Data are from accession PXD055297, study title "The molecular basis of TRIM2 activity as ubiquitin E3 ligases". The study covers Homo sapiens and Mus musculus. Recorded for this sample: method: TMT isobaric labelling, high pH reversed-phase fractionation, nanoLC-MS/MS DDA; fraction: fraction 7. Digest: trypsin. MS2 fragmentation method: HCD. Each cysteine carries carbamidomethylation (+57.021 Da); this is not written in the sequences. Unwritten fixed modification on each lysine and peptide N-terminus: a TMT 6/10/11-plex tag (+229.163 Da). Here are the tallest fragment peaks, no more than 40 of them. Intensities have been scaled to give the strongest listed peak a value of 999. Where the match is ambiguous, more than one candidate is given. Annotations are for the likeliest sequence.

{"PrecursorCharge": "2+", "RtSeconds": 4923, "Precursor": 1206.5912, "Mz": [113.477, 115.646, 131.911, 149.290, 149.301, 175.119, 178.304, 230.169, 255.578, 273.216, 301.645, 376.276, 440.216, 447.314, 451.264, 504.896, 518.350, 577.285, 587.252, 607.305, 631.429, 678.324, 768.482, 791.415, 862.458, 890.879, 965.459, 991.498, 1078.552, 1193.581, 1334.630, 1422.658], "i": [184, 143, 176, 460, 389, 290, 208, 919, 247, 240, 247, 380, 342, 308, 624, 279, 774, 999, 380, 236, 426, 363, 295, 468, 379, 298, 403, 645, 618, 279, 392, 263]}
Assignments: 175.119: y1; 451.264: y3; 965.459: y8; 1078.552: y9; 1193.581: y10; 577.285: b3; 678.324: b4; 791.415: b5; 862.458: b6; 991.498: b7; 1334.630: b10; 230.169: tag ion
Suggested sequence: TMDTLAEVEDIPSSQDLYR (secure)
PTMs: only the fixed ones | Precursor error: -2.1 ppm | Share of listed intensity explained: 50% | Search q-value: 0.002 | From protein: Dynein axonemal assembly factor 5 (Dnaaf5, B9EJR8) | Location: 540-558 | Protein's organism: Mus musculus | Neutral mass: 2411.168 Da | Residues the ladder does not order: T1-D3, V8-E9, P12-D16, L17-Y18